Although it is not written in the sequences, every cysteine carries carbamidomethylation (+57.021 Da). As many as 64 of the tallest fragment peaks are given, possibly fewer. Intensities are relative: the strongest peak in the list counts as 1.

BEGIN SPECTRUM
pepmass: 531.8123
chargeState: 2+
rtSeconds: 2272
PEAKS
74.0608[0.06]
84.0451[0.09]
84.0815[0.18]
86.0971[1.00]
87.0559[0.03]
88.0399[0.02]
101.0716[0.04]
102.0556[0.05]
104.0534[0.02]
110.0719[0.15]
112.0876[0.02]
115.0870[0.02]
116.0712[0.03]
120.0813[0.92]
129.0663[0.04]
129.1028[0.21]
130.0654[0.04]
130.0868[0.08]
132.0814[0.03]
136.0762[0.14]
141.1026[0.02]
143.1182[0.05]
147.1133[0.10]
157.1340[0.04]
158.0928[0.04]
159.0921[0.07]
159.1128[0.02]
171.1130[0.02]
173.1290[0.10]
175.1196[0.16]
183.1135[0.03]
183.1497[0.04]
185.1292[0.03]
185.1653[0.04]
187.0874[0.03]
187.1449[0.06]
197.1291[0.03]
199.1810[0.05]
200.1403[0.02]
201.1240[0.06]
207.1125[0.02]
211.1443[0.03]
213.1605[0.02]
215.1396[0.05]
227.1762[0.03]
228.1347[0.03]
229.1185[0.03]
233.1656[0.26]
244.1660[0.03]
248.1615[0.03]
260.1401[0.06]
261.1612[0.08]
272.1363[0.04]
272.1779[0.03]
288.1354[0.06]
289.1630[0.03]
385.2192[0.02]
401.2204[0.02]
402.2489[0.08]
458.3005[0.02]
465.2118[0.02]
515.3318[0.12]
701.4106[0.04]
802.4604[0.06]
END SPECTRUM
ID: FLTWLLNR
Assignment confidence: 0.99
Theoretical neutral mass: 1061.6022 Da
Mass error: +7.4 ppm
Bond coverage: 6 of 7
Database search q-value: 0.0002
Observed mass: 1061.610 Da
Residues whose order the peaks leave open: F1-L2
Peak identities: y1 175.1196 | y2 289.1630 | y3 402.2489 | y4 515.3318 | y5 701.4106 | y6 802.4604 | b2 261.1612 | y1-NH3 158.0928 | y2-NH3 272.1363 | y3-NH3 385.2192 | a2 233.1656 | internal LT-CO 187.1449 | internal LT-H2O 197.1291 | internal LL-CO 199.1810 | internal LN-CO 200.1403 | internal LT 215.1396 | internal LL 227.1762 | internal LN 228.1347 | internal TW-CO 260.1401 | internal TW 288.1354 | internal LTW 401.2204 | immonium T 74.0608 | immonium L/I 86.0971 | immonium N 87.0559 | immonium R-NH3 112.0876 | immonium F 120.0813 | immonium W 159.0921

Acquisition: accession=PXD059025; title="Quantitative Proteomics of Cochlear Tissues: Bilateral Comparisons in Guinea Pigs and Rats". Species in the dataset: Rattus norvegicus and Cavia porcellus. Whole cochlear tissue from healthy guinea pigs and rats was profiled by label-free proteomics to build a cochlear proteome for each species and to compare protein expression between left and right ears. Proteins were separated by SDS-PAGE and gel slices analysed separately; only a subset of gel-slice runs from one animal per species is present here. The sample: run type: fraction series; material: cochlea (whole tissue); health: healthy; extract: SDS-PAGE in-gel trypsin digest; fraction: gel slice 4. The protease here was trypsin. Instrument: Q Exactive; fragmentation: HCD.